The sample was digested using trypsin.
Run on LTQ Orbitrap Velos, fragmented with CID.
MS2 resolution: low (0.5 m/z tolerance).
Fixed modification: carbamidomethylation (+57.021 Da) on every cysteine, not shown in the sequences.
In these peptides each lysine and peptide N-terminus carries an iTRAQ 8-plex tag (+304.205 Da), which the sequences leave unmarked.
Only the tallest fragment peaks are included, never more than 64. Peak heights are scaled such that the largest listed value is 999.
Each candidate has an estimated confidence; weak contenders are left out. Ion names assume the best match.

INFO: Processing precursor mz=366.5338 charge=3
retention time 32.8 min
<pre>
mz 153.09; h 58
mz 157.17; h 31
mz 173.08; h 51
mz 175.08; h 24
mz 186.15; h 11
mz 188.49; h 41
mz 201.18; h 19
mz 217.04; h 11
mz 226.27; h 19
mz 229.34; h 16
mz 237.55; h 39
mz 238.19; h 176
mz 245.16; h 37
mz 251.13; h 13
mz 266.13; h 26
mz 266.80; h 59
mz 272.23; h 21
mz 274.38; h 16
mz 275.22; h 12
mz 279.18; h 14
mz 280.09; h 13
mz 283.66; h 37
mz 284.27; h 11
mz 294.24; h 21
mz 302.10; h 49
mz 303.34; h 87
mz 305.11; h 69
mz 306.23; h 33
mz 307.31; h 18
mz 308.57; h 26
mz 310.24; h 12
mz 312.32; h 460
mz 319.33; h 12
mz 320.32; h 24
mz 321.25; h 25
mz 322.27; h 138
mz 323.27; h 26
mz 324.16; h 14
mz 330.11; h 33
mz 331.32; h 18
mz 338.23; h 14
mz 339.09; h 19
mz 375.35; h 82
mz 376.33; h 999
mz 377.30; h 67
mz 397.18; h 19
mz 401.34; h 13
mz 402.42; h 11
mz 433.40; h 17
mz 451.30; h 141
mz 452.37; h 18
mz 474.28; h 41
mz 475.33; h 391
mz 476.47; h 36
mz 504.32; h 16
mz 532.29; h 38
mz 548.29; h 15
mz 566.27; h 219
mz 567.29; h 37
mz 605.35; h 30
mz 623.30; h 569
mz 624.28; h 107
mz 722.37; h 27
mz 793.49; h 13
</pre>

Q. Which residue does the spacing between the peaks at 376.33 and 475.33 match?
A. The residue matching the gap of 99.00 is valine (V), residue mass 99.07.

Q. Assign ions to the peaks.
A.
- 175.08: y1 +R
- 322.27: y2 +F
- 451.30: y3 +E
- 566.27: y4 +D
- 283.66: y4 2+
- 623.30: y5 +G
- 312.32: y5 2+
- 722.37: y6 +V
- 376.33: b1 +A
- 475.33: b2 +V
- 238.19: b2 2+
- 532.29: b3 +G
- 157.17: y1-H2O
- 303.34: y5-H2O 2+
- 377.30: b1 M+1
- 452.37: y3 M+1
- 476.47: b2 M+1
- 567.29: y4 M+1
- 624.28: y5 M+1

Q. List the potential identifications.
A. AVGDEFR, 99%